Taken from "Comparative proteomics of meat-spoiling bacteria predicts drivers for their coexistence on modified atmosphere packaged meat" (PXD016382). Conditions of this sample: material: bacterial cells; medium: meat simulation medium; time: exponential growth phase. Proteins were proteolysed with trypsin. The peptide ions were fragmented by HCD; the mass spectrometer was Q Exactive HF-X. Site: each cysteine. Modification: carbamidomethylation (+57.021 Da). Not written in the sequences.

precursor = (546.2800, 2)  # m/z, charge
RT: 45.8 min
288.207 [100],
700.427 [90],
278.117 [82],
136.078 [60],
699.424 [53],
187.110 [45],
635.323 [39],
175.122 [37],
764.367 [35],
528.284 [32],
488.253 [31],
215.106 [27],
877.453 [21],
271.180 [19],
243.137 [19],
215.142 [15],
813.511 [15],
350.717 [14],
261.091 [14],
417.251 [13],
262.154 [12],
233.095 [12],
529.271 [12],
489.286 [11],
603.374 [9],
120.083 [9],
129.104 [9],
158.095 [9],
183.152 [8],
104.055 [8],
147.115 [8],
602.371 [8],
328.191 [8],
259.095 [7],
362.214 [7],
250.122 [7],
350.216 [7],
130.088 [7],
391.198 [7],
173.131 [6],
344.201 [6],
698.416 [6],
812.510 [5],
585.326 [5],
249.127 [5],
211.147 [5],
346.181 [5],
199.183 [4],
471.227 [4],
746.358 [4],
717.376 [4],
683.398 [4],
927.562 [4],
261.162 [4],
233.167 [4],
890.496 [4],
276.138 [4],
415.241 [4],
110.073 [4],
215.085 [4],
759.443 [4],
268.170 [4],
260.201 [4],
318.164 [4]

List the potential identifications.
DVIEFPESR (99%)

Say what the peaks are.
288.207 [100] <none>,
700.427 [90] <none>,
278.117 [82] <none>,
136.078 [60] <none>,
699.424 [53] <none>,
187.110 [45] <a2>,
635.323 [39] <y5>,
175.122 [37] <y1>,
764.367 [35] <y6>,
528.284 [32] <none>,
488.253 [31] <y4>,
215.106 [27] <b2>,
877.453 [21] <y7>,
271.180 [19] <none>,
243.137 [19] <none>,
215.142 [15] <none>,
813.511 [15] <none>,
350.717 [14] <none>,
261.091 [14] <none>,
417.251 [13] <none>,
262.154 [12] <y2>,
233.095 [12] <none>,
529.271 [12] <none>,
489.286 [11] <none>,
603.374 [9] <none>,
120.083 [9] <imm F>,
129.104 [9] <none>,
158.095 [9] <y1-NH3>,
183.152 [8] <none>,
104.055 [8] <none>,
147.115 [8] <none>,
602.371 [8] <none>,
328.191 [8] <b3>,
259.095 [7] <none>,
362.214 [7] <none>,
250.122 [7] <none>,
350.216 [7] <none>,
130.088 [7] <none>,
391.198 [7] <y3>,
173.131 [6] <none>,
344.201 [6] <none>,
698.416 [6] <none>,
812.510 [5] <none>,
585.326 [5] <none>,
249.127 [5] <none>,
211.147 [5] <none>,
346.181 [5] <none>,
199.183 [4] <none>,
471.227 [4] <y4-NH3>,
746.358 [4] <y6-H2O>,
717.376 [4] <none>,
683.398 [4] <none>,
927.562 [4] <none>,
261.162 [4] <none>,
233.167 [4] <none>,
890.496 [4] <none>,
276.138 [4] <none>,
415.241 [4] <none>,
110.073 [4] <none>,
215.085 [4] <none>,
759.443 [4] <none>,
268.170 [4] <none>,
260.201 [4] <none>,
318.164 [4] <y5²⁺>
Looks chimeric with: YNLPITVNR, 2+, precursor 545.31. Ions: b2 278.117, y4 489.286, y5 602.371, y6 699.424, y7 812.510